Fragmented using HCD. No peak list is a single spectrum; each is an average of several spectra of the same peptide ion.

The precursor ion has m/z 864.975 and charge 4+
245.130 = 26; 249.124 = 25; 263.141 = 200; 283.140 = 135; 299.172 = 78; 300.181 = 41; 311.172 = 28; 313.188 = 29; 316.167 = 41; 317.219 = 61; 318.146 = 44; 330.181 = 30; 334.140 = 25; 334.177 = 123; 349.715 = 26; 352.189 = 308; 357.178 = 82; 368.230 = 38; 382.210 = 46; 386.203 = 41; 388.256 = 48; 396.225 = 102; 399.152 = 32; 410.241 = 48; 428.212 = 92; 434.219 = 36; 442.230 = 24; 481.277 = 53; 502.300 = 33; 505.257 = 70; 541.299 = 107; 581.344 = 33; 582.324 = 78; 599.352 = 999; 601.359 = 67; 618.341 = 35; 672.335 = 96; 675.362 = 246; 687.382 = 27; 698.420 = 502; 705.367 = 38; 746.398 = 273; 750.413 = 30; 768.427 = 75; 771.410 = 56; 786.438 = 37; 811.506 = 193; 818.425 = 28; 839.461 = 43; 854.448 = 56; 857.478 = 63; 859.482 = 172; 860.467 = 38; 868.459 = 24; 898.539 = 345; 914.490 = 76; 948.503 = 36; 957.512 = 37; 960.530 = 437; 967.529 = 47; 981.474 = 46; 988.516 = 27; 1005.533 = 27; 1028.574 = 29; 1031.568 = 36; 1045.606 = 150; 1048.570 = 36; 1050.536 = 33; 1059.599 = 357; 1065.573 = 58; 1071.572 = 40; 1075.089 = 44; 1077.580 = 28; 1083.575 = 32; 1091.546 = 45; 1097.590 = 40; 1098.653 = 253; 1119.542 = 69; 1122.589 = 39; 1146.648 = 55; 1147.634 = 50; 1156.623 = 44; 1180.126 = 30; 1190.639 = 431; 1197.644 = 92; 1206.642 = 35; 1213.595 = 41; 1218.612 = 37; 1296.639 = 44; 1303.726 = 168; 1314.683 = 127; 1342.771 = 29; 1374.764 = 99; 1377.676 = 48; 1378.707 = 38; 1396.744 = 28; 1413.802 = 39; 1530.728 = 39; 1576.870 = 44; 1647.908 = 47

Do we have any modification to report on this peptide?
None.

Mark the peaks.
317.219 (y3) | 388.256 (y4) | 502.300 (y5) | 599.352 (y6) | 300.181 (y6^2) | 698.420 (y7) | 349.715 (y7^2) | 811.506 (y8) | 898.539 (y9) | 1045.606 (y10) | 1146.648 (y11) | 1396.744 (y13) | 1180.126 (y22^2) | 299.172 (b4) | 386.203 (b5) | 786.438 (b9) | 857.478 (b10) | 1098.653 (b12) | 1342.771 (b14) | 1413.802 (b15) | 1576.870 (b16) | 1647.908 (b17) | 1206.642 (b24^2) | 1028.574 (y10-NH3) | 1122.589 (y21-H2O^2) | 481.277 (b6-H2O) | 582.324 (b7-H2O) | 768.427 (b9-H2O) | 839.461 (b10-H2O) | 1065.573 (b22-H2O^2) | 1197.644 (b24-H2O^2) | 1314.683 (b26-H2O^2) | 860.467 (parent-H2O^4) | 245.130 (internal PF) | 249.124 (internal TF) | 283.140 (internal PNA) | 311.172 (internal VPN) | 316.167 (internal PFA) | 382.210 (internal VPNA) | 396.225 (internal PNAL) | 1147.634 (y11 isotope)

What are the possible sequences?
GAVASLTSVAKLPFAYAKDGISYTFSIVPNALGK
Certainty: almost certain

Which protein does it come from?
Formate acetyltransferase 1 (pflB, P09373), residues 644 to 677.

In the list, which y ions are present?
y3, y4, y5, y6, y7, y8, y9, y10, y11, y13 and y22.

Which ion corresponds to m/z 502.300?
That peak, m/z 502.300, is y5: the last 5 residues (NALGK), charge 1+.

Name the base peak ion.
mz=599.352; ion=y6; description=the last 6 residues (PNALGK), charge 1+